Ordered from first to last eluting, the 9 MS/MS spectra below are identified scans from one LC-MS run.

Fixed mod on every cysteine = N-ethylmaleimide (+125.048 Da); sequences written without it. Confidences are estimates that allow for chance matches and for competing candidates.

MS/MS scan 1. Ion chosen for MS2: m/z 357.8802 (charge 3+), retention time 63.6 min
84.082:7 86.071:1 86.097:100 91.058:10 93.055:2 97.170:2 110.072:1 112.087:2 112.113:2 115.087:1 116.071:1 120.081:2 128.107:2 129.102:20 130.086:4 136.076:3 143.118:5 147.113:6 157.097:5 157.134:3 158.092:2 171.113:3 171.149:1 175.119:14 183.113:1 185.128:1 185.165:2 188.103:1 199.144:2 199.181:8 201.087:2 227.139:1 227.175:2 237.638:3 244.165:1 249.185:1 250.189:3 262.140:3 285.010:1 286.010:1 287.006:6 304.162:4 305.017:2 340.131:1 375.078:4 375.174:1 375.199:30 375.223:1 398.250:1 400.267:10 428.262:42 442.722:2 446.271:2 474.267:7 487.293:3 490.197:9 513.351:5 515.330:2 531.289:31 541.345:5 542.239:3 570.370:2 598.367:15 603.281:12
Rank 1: RLSAIGVAER
Certainty: 99%
Elemental formula: C45H82N16O14; Precursor error: -0.8 ppm; Bond coverage: 6 of 9; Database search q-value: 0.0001
Explained peaks: immonium L/I = 86.097, b4 = 428.262, y5 = 531.289, y3 = 375.199, int GV-28 = 129.102, b6 = 598.367, y1 = 175.119, a4 = 400.267, y4 = 474.267, int IG-28 = 143.118, b5 = 541.345, a5 = 513.351, int GV = 157.097, y2 = 304.162, y4^2 = 237.638, int AI-28 = 157.134, int IG = 171.113, int AE = 201.087, a6 = 570.370, y1-17 = 158.092, immonium R-17 = 112.087, y3^2 = 188.103, int AI = 185.128

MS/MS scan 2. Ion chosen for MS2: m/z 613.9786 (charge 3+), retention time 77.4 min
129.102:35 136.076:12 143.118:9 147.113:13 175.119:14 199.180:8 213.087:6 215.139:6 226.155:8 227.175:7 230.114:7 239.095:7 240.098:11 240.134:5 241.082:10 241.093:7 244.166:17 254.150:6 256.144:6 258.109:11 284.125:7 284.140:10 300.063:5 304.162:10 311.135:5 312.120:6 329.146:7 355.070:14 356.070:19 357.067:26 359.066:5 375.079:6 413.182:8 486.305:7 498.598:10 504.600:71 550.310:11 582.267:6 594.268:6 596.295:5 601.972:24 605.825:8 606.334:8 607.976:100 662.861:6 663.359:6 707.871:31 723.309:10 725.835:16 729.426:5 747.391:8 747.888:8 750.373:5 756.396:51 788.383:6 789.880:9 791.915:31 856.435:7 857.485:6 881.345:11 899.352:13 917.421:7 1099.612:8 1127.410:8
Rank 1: QEAPWELEQDKNKPK
Certainty: 99%
Elemental formula: C81H126N22O27; Precursor error: -1.3 ppm; Bond coverage: 10 of 14; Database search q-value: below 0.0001
Explained peaks: precursor-18^3 = 607.976, y12^3 = 504.600, y12^2 = 756.396, y1-18 = 129.102, y13^2 = 791.915, y11^2 = 707.871, y2 = 244.166, b12-18^2 = 725.835, y1 = 147.113, b2-18 = 240.098, b2 = 258.109, y9^2 = 550.310, b2-17 = 241.082, int PW = 284.140, b6-18 = 723.309, b13-18^2 = 789.880, y2-18 = 226.155, int PWE = 413.182, y12-17^2 = 747.888, y9 = 1099.612, y12-18^2 = 747.391, y10-18^2 = 605.825, a2 = 230.114, b3 = 329.146, y14^2 = 856.435, y4 = 486.305, y7 = 857.485, b5-18 = 594.268, b3-17 = 312.120, int PW-28 = 256.144, b3-18 = 311.135, y6 = 729.426

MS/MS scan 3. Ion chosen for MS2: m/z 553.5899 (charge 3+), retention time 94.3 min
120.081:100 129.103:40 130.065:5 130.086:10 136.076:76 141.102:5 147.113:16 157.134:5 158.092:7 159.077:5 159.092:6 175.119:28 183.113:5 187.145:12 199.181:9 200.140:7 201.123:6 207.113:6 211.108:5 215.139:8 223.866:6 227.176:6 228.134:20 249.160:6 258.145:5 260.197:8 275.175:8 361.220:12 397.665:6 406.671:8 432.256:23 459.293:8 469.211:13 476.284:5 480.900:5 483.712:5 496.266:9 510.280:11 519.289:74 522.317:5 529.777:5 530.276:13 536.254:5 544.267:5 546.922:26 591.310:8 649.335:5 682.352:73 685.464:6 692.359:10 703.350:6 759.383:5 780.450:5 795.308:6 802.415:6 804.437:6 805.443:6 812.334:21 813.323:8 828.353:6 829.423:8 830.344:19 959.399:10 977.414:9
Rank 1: QFHTDNSFYSASVR
Certainty: 90%
Elemental formula: C73H103N21O24; Precursor error: -0.4 ppm; Bond coverage: 6 of 13; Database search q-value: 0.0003
Explained peaks: immonium F = 120.081, immonium Y = 136.076, y5 = 519.289, y6 = 682.352, y1 = 175.119, y4 = 432.256, b7-18 = 812.334, b7 = 830.344, int FYSA = 469.211, y3 = 361.220, b8-18 = 959.399, b8 = 977.414, y7 = 829.423, b7-17 = 813.323, b7-18^2 = 406.671, y1-17 = 158.092, int ASV = 258.145, int SA = 159.077
Further peaks fit a co-eluting peptide: M[Oxidation]FQLLPSKK/2 at m/z 554.31, with y1 = 147.113, y4 = 459.293, b4 = 536.254, b5 = 649.335, y6 = 685.464

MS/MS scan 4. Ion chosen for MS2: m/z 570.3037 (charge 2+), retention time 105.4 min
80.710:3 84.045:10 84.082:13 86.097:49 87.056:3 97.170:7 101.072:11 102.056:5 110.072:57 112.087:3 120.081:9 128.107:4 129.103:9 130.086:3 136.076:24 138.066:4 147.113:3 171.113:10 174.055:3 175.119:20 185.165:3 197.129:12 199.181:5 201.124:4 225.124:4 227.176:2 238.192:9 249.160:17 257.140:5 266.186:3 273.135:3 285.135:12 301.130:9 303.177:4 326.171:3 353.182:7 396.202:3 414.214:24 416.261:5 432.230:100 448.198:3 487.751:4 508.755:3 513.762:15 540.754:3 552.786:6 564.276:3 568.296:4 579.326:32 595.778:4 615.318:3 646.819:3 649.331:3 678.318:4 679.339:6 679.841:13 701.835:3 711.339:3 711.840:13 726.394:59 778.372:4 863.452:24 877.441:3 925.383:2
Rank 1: LYHFYIQR
Certainty: 99%
Elemental formula: C56H78N14O12; Precursor error: +0.4 ppm; Bond coverage: 7 of 7; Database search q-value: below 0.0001
Explained peaks: y6^2 = 432.230, y5 = 726.394, immonium H = 110.072, immonium L/I = 86.097, y4 = 579.326, b3 = 414.214, immonium Y = 136.076, y6 = 863.452, y1 = 175.119, a2 = 249.160, y7^2 = 513.762, int HF = 285.135, immonium Q = 101.072, immonium Q-17 = 84.045, immonium F = 120.081, int YH = 301.130, y3 = 416.261, int HF-28 = 257.140, y2 = 303.177, b3-18 = 396.202, int YHF = 448.198, immonium R-17 = 112.087, int YH-28 = 273.135

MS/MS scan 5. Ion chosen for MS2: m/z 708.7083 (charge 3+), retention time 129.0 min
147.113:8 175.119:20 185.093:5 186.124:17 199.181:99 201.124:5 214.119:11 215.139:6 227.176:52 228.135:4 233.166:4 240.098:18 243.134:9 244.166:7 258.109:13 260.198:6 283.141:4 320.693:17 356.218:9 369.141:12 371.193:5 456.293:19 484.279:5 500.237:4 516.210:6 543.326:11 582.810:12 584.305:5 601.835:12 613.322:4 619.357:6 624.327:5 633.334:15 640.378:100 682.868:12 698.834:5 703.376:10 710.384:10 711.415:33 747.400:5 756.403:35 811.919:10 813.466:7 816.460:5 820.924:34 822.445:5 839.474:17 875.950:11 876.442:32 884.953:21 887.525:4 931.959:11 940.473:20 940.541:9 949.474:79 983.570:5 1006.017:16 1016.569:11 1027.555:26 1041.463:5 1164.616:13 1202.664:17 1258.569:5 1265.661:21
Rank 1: LLEQEFVTHSTQAPSPALR
Certainty: 99%
Elemental formula: C94H150N26O30; Precursor error: +0.9 ppm; Bond coverage: 15 of 18; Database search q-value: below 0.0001
Explained peaks: y6 = 640.378, a2 = 199.181, y17^2 = 949.474, b2 = 227.176, y14^2 = 756.403, y15^2 = 820.924, y7 = 711.415, y16-17^2 = 876.442, y10 = 1027.555, y12 = 1265.661, y16^2 = 884.953, y17-18^2 = 940.473, y1 = 175.119, y4 = 456.293, int EQ-18 = 240.098, y8 = 839.474, y6^2 = 320.693, y18^2 = 1006.017, y12^2 = 633.334, y11 = 1164.616, int EQ = 258.109, y11^2 = 582.810, y13^2 = 682.868, y16-18^2 = 875.950, y5 = 543.326, y15-18^2 = 811.919, b3 = 356.218, int LE = 243.134, int LE-28 = 215.139, int VT = 201.124, y12-18^2 = 624.327, int PS = 185.093, y14-18^2 = 747.400, int LEQ = 371.193, b4 = 484.279, y8-17 = 822.445, b5 = 613.322, int LEQE = 500.237

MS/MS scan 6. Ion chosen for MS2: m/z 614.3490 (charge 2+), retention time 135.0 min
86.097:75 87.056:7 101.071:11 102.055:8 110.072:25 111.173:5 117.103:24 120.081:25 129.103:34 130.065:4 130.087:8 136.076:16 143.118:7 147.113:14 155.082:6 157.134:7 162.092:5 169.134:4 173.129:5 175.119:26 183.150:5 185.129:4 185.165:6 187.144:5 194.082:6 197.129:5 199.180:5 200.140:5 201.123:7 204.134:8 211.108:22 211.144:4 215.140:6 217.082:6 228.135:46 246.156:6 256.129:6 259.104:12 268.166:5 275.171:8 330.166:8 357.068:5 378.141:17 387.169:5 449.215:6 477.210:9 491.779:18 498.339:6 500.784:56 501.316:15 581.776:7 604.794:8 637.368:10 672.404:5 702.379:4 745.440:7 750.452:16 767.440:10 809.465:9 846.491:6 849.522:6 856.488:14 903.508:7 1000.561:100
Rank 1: VQPGTMLGIVGR
Certainty: 99%
Elemental formula: C53H94N16O15S; Precursor error: +2.4 ppm; Bond coverage: 6 of 11; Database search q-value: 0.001
Explained peaks: y10 = 1000.561, immonium L/I = 86.097, y10^2 = 500.784, b2 = 228.135, y1 = 175.119, b2-17 = 211.108, y10-18^2 = 491.779, y5 = 501.316, immonium Q = 101.071, y7 = 745.440, y9 = 903.508, int PG = 155.082, int PGT = 256.129, y8 = 846.491, int PGTM = 387.169, a2 = 200.140

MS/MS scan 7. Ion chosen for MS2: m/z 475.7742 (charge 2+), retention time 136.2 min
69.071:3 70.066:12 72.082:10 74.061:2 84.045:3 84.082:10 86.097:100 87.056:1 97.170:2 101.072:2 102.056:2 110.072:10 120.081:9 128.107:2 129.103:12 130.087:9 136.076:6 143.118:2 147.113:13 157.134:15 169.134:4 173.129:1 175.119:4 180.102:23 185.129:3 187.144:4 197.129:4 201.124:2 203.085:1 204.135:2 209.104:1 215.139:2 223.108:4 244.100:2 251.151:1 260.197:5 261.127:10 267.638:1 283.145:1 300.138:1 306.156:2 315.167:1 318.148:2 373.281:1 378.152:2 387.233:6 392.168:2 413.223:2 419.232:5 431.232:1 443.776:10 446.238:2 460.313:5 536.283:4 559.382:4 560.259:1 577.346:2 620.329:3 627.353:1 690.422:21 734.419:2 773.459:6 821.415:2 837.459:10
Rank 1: IM[Oxidation]MVSLLK
Certainty: 99%
Elemental formula: C42H79N9O11S2; Precursor error: -0.2 ppm; Bond coverage: 7 of 7; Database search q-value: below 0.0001
Explained peaks: immonium L/I = 86.097, y6 = 690.422, y1 = 147.113, y1-18 = 129.103, b2 = 261.127, y7 = 837.459, immonium V = 72.082, precursor-64^2 = 443.776, immonium K-17 = 84.082, y1-17 = 130.087, y7-64^2 = 387.233, y7-64 = 773.459, y4 = 460.313, y2 = 260.197, y7^2 = 419.232, b2-64 = 197.129, y5 = 559.382, b3 = 392.168, int M[Oxidation]MV = 378.152, int SL = 201.124, int MVS = 318.148, int MVSL = 431.232, y3 = 373.281, b5-18 = 560.259, b6-64 = 627.353, int MVS-18 = 300.138, int SL-28 = 173.129

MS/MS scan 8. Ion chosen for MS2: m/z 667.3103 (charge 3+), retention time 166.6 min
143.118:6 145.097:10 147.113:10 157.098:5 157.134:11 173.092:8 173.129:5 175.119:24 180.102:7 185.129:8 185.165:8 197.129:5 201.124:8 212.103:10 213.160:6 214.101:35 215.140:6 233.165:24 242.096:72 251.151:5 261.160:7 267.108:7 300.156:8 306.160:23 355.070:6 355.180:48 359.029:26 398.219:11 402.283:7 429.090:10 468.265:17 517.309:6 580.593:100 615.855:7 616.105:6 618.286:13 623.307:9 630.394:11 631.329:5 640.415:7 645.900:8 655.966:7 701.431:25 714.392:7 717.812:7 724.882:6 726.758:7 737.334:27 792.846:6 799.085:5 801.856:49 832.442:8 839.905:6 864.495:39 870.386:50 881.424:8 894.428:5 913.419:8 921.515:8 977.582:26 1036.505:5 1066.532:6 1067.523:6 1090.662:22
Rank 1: FLHECPWERLEEMR
Certainty: 90%
Elemental formula: C89H130N24O25S2; Precursor error: +0.5 ppm; Bond coverage: 7 of 13; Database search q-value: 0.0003
Explained peaks: y12^3 = 580.593, y12^2 = 870.386, y11^2 = 801.856, y10^2 = 737.334, a2 = 233.165, y1 = 175.119, y2 = 306.160, y13^3 = 618.286, b3 = 398.219, y9^2 = 623.307, b2 = 261.160, y11-18^2 = 792.846

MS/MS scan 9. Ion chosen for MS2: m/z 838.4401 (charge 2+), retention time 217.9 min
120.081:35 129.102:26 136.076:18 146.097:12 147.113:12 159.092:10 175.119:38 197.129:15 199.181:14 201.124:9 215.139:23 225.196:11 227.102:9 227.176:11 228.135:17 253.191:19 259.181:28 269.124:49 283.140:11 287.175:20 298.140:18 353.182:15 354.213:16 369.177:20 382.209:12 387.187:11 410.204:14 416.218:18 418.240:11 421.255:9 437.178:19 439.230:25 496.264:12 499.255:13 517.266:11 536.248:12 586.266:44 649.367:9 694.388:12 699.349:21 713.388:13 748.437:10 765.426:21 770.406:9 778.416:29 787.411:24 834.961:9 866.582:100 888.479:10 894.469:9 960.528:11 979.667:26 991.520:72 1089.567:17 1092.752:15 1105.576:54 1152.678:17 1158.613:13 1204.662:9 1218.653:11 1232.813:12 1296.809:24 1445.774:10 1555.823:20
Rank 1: QNQTVDELVDLFVR
Certainty: 90%
Elemental formula: C73H118N20O25; Precursor error: +4.7 ppm; Bond coverage: 5 of 13; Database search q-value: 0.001
Explained peaks: y1 = 175.119, immonium F = 120.081, y6 = 748.437, y5 = 649.367, y10 = 1204.662, y3 = 421.255

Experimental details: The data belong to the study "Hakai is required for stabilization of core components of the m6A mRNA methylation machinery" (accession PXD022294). Sample source (organism): Drosophila melanogaster. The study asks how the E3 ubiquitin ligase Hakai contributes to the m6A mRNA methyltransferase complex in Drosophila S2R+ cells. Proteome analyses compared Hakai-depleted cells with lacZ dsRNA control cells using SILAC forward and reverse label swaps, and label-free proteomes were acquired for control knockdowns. Sample conditions: strain: S2R+; material: cells; genotype: control knockdown (lacZ dsRNA). Protease: trypsin. Fragmentation was carried out by HCD, with Q Exactive Plus as the instrument.